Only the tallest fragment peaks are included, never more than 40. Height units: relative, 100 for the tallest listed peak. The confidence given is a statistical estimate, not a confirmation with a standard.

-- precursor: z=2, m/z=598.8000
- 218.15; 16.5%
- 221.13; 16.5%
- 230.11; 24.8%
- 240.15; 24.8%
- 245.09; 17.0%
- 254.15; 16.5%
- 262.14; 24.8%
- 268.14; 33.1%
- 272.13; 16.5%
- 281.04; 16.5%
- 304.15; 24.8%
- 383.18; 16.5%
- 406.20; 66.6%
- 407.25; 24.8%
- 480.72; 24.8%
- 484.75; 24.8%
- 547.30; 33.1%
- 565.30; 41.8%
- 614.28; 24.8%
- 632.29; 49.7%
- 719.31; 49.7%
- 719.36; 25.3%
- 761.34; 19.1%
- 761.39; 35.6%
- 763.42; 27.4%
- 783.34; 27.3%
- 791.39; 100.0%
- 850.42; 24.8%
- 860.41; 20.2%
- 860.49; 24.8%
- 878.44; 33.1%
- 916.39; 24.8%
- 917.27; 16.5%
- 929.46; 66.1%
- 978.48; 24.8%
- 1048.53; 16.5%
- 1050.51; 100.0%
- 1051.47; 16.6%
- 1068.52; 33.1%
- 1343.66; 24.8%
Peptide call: (-17.03)-QRPLSPESGDK
Probability correct: 99%
Other contenders: -
Mass error: +1.8 ppm
Ion assignments: y2+ = 262.14 | y4+ = 406.20 | y6+ = 632.29 | y7+ = 719.31 | y9+ = 929.46 | b2+ = 268.14 | b5+ = 565.30 | b7+ = 791.39 | b8+ = 878.44 | b10+ = 1050.51 | y6-H2O+ = 614.28 | y10-NH3+ = 1068.52 | b5-H2O+ = 547.30 | a2+ = 240.15

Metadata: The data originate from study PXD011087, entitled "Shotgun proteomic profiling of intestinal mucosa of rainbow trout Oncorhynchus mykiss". The specimen is from Oncorhynchus mykiss. Sample details: material: posterior intestinal mucosa; treatment: Yersinia ruckeri biotype 2 (A7959-11) bath exposure; time: 3 days post exposure; extract: FASP tryptic digest. Protein digestion was performed with trypsin. The spectra were recorded on TripleTOF 5600.